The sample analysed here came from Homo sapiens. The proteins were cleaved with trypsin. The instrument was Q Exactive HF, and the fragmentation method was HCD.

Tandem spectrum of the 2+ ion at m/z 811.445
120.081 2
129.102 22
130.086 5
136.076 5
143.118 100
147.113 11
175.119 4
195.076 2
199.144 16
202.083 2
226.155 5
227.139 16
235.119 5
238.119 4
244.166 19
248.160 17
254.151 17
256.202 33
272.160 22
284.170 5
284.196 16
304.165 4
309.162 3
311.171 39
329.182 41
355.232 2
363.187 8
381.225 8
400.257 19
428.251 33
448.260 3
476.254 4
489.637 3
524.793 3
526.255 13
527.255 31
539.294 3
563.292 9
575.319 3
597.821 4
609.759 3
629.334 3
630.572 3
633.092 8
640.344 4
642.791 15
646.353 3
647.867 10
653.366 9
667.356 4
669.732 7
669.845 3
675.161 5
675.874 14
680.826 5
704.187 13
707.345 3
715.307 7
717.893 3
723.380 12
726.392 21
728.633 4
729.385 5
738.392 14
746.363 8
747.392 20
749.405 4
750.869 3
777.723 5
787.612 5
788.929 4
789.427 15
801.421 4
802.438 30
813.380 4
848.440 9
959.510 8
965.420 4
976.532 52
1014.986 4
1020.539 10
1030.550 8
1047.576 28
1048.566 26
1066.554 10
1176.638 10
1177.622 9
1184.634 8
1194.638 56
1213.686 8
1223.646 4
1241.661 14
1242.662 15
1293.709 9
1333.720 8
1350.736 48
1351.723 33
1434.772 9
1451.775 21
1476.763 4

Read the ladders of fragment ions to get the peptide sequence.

The neutral mass calculated from the precursor m/z 811.445 and charge 2+ is 1620.875 Da.

We read the y series from the C-terminus, starting from water plus a proton (19.018):
y1 147.113: +128.095 = K
y2 284.170: +137.057 = H
y3 381.225: +97.055 = P
y5 539.294: +158.069 = a mass that would fit A + S, or G + T
y7 723.380: +184.086 = a mass that would fit P + S
y9 976.532: +253.152 = a mass that would fit P + R
y10 1047.576: +71.044 = A
y11 1194.638: +147.062 = F
y12 1293.709: +99.071 = V
y13 1350.736: +57.027 = G
y14 1451.775: +101.039 = T
Last y ion to whole peptide (MH+): 170.11 = L/I with the terminal +57.02

From a start of one proton (1.007), the b ions read from the N-terminal end:
b 272.160: +271.153 = an unread stretch
b 329.182: +57.022 = G
b 428.251: +99.069 = V
b 575.319: +147.068 = F
b 646.353: +71.034 = A
b 1184.634: +538.281 = an unread stretch
b 1241.661: +57.027 = G
Step from the last b ion to MH+ less water: 362.21 = an unread stretch

Joining the ladders at b 1184.634 and y 539.294: 101.04 = T

Putting the steps together: (cam)-LTGVFA{253.152}{184.086}TGPHK. This is not a full sequence. Any L could be I.

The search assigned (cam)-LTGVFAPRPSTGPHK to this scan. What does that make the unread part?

Gap 253.152 -> PR (253.154)
Gap 184.086 -> PS (184.085)
Calculated mass 1620.874 Da; observed 1620.875 Da.

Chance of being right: 85%
Fragment assignments:
120.081 Imm-F
129.102 y_1-H2O
130.086 y_1-NH3
143.118 a_1
147.113 y_1
235.119 int(PH)
244.166 a_2
254.151 b_2-H2O
272.160 b_2
284.170 y_2
304.165 int(GVF)
311.171 b_3-H2O
329.182 b_3
381.225 y_3
400.257 a_4
428.251 b_4
539.294 y_5
575.319 b_5
597.821 y_11(2+)
646.353 b_6
667.356 y_13-NH3(2+)
675.874 y_13(2+)
723.380 y_7
726.392 y_14(2+)
729.385 b_14-H2O(2+)
738.392 b_14(2+)
802.438 precursor-H2O(2+)
959.510 y_9-NH3
976.532 y_9
1030.550 y_10-NH3
1047.576 y_10
1176.638 y_11-H2O
1177.622 y_11-NH3
1184.634 b_11
1194.638 y_11
1223.646 b_12-H2O
1241.661 b_12
1242.662 b_12 isotope
1293.709 y_12
1350.736 y_13
1451.775 y_14